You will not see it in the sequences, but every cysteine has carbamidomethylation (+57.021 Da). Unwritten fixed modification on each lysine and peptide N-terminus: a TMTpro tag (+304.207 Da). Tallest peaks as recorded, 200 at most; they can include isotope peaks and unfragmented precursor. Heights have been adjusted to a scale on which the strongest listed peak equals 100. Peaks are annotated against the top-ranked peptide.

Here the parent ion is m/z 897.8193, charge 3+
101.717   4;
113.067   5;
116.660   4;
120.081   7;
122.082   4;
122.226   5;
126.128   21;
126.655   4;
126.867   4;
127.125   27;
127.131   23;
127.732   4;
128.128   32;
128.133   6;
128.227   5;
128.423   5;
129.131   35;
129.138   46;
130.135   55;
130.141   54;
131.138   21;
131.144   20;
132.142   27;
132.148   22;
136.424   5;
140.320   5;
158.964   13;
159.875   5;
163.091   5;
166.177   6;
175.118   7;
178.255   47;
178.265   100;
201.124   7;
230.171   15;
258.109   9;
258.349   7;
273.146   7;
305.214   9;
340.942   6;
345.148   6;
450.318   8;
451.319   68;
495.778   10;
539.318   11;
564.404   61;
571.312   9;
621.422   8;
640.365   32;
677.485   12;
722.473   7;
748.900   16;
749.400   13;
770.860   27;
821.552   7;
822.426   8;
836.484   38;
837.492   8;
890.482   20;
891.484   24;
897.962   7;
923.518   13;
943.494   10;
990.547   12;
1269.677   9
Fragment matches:
  451.32 y1
  564.40 y2
  677.49 y3
  539.32 b2
  640.37 b3
  836.48 b5
  923.52 b6
  120.08 imm. F
  305.21 tag ion
  126.13 reporter
  127.13 reporter
  127.13 reporter
  128.13 reporter
  128.13 reporter
  129.13 reporter
  129.14 reporter
  130.14 reporter
  130.14 reporter
  131.14 reporter
  131.14 reporter
  132.14 reporter
  132.15 reporter
  837.49 b5 13C
Sequence: AYTPVSSDDDQGFVDLIIK
Posterior probability: 0.90
Molecular formula: C109[13C]14H193N23[15N]4O39 | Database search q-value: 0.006 | Protein match: NADH-cytochrome b5 reductase 2 (Cyb5r2, Q3KNK3) | Measured neutral mass: 2690.436 Da

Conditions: The sample was taken from Mus musculus. The study asks how mutant CHCHD10 drives metabolic rewiring and the mitochondrial integrated stress response in the heart before bioenergetic failure. Heart tissue from CHCHD10 knock-in mutant mice and wild-type controls was profiled by proteomics. Sample details: material: heart. The digest was prepared with trypsin. The instrument was Orbitrap Fusion Lumos, and the fragmentation method was HCD.